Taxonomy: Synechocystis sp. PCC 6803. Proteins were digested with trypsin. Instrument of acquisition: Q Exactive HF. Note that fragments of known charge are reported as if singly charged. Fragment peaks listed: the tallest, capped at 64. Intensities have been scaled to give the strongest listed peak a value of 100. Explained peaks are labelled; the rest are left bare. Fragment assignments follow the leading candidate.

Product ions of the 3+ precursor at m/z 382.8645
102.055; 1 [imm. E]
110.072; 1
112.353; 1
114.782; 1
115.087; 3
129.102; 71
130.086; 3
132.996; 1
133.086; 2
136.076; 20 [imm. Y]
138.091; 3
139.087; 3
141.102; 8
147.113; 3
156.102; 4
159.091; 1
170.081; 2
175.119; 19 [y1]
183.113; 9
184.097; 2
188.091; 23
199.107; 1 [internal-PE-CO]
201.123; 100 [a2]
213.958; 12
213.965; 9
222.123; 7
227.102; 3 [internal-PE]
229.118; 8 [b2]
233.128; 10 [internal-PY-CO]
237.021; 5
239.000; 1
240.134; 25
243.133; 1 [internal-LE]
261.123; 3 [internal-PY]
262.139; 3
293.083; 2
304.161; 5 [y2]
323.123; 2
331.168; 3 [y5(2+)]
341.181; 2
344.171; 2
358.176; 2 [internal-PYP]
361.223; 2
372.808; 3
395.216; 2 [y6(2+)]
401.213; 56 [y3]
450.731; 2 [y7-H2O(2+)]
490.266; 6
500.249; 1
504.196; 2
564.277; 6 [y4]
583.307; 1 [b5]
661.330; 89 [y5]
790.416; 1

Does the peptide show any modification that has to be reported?
None.

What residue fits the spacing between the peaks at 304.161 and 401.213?
The observed gap, 97.052, agrees with the residue mass of proline (P), 97.053.

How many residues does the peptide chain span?
It contains 9 residues.

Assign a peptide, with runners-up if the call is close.
DLEKPYPER
Certainty: high, 99%